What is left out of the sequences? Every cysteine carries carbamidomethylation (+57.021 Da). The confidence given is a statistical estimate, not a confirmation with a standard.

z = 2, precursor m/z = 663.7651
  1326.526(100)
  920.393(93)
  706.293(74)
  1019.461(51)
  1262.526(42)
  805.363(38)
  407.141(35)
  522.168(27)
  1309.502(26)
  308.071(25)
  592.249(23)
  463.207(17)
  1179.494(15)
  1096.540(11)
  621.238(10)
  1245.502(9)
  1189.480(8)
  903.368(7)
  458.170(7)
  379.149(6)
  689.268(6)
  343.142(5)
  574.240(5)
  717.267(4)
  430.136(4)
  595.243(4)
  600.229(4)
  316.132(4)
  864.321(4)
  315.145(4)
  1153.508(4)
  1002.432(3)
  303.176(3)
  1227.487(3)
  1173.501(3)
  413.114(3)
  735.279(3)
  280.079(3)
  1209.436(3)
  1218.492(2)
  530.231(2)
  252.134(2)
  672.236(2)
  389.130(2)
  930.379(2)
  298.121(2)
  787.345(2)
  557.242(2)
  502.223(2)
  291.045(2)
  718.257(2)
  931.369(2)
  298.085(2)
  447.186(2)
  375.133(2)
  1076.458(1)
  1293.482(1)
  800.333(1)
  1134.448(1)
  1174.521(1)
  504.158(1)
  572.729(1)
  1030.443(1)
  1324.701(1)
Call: M[Oxidation]CVDVNECQR
Probability: 99%
Alternatives: none in contention
Mods: oxidation on M1
Calculated monoisotopic mass: 1325.5162 Da
Error: -0.4 ppm
Bond coverage: 8 of 9
Neutral mass: 1325.516 Da
Residues the ladder does not order: Q9-R10
Fragment ions:
prec 1326.526
y7 920.393
y5 706.293
y8 1019.461
y6 805.363
b3 407.141
b4 522.168
b2 308.071
y4 592.249
y3 463.207
y9 1179.494
b5 621.238
y7-NH3 903.368
b4-CH4SO 458.170
a3 379.149
y5-NH3 689.268
b3-CH4SO 343.142
y4-H2O 574.240
b6-H2O 717.267
b7 864.321
y8-NH3 1002.432
y2 303.176
b6 735.279
a2 280.079
b3-H2O 389.130
y6-H2O 787.345
b5-CH4SO 557.242
b6-NH3 718.257
CVD internal 375.133
b4-H2O 504.158

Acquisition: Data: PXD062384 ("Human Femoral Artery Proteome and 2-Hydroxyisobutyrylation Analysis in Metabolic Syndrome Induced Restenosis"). The biological material was derived from Homo sapiens. The digestion used trypsin. Tandem mass spectra were obtained on timsTOF Pro. The peak lists were processed by MaxQuant, which moves fragments of known charge to their 1+ m/z.